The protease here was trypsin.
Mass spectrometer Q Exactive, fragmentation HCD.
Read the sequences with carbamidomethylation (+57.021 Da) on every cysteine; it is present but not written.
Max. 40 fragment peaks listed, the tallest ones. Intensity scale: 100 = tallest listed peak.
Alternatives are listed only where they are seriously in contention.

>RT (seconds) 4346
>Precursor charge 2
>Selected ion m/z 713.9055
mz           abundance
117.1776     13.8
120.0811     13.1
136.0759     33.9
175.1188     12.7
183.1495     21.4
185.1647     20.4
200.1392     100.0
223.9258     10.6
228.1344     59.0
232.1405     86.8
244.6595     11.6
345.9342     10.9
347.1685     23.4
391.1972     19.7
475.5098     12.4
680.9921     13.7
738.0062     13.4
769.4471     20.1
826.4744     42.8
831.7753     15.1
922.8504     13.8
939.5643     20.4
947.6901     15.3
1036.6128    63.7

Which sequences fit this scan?
NIYPIGPLIVN(deam)GR, firm, 99%

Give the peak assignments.
imm(Y) (136.08), y1 (175.12), a2 (200.14), b2 (228.13), y2 (232.14), y3 (347.17), b3 (391.20), y8 (826.47), y9 (939.56), y10 (1036.61)

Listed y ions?
y1, y2, y3, y8, y9 and y10.

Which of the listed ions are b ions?
b2 and b3.

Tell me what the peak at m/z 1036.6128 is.
m/z 1036.6128 = y10; the last 10 residues (PIGPLIVNGR), charge 1+.

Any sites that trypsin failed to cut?
Zero.